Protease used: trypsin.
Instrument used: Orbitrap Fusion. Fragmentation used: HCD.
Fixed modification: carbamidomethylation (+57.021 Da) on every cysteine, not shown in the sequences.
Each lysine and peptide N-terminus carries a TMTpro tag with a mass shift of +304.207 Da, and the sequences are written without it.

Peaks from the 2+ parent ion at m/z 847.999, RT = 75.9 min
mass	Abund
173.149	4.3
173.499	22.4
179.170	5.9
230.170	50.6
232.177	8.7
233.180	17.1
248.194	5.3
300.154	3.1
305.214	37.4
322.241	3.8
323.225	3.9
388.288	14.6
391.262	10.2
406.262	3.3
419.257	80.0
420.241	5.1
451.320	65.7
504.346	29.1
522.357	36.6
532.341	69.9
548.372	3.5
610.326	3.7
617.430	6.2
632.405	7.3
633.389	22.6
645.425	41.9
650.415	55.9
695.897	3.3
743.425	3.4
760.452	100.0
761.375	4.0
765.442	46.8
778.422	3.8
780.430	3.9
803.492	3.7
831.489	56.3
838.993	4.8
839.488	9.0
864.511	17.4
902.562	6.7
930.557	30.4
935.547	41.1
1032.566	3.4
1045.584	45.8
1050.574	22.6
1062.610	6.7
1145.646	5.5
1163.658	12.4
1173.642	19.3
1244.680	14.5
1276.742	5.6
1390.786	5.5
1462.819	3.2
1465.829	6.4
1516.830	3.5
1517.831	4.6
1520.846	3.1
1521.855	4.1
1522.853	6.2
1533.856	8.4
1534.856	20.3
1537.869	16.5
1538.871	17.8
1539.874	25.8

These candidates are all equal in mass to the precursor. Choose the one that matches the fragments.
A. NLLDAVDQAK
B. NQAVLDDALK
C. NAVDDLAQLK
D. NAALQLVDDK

Choice A (NLLDAVDQAK).

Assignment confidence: confident, 99%
Explained peaks: {"internal LDA": 300.154, "cleaved tag": 305.214, "a1": 391.262, "b1": 419.257, "y1": 451.320, "a2": 504.346, "y2": 522.357, "b2": 532.341, "a3": 617.430, "y3-18": 632.405, "y3-17": 633.389, "b3": 645.425, "y3": 650.415, "b4-17": 743.425, "b4": 760.452, "y4": 765.442, "a5": 803.492, "b5": 831.489, "precursor-18^2": 838.993, "precursor-17^2": 839.488, "y5": 864.511, "a6": 902.562, "b6": 930.557, "y6": 935.547, "y7-18": 1032.566, "b7": 1045.584, "y7": 1050.574, "y8-18": 1145.646, "y8": 1163.658, "b8": 1173.642, "b9": 1244.680, "y9": 1276.742}